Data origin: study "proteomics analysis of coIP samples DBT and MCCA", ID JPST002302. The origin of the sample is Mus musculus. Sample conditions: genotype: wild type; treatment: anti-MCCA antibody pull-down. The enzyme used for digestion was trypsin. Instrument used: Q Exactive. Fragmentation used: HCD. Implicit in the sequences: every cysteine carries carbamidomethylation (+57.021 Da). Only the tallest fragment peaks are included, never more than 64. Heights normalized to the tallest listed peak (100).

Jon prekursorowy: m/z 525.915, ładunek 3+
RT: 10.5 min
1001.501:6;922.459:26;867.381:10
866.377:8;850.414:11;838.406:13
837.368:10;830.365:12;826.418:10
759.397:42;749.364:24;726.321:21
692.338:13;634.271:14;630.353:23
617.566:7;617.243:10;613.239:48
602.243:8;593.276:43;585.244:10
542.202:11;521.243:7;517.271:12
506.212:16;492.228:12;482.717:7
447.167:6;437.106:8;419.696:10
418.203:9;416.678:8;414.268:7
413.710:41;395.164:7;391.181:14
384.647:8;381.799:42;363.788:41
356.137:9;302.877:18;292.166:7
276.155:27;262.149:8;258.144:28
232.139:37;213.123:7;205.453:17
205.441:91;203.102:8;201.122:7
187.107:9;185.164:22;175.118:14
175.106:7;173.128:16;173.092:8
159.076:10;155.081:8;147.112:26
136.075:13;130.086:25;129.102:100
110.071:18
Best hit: M[Oxidation]AHEGALTGVTTDQ[Deamidated]K
Est. probability: 0.95
Monoisotopic mass: 1574.7246 Da
Backbone bonds with an ion: 11 of 14
Protein match: Titin (Ttn, A2ASS6)
Protein positions: 1828-1842
Protein's organism: Mus musculus
Measured neutral mass: 1574.723 Da
Fragment matches: 129.102 = y1-H2O | 613.239 = b6 | 593.276 = y5 | 258.144 = y2-H2O | 276.155 = y2 | 147.112 = y1 | 130.086 = y1-NH3 | 749.364 = y7 | 726.321 = b7 | 110.071 = imm. H | 391.181 = y3 | 692.338 = y6 | 492.228 = y4 | 850.414 = y8 | 542.202 = b5 | 585.244 = a6 | 356.137 = b3 | 866.377 = b9-H2O | 155.081 = b2-CH4SO | 395.164 = int AHEG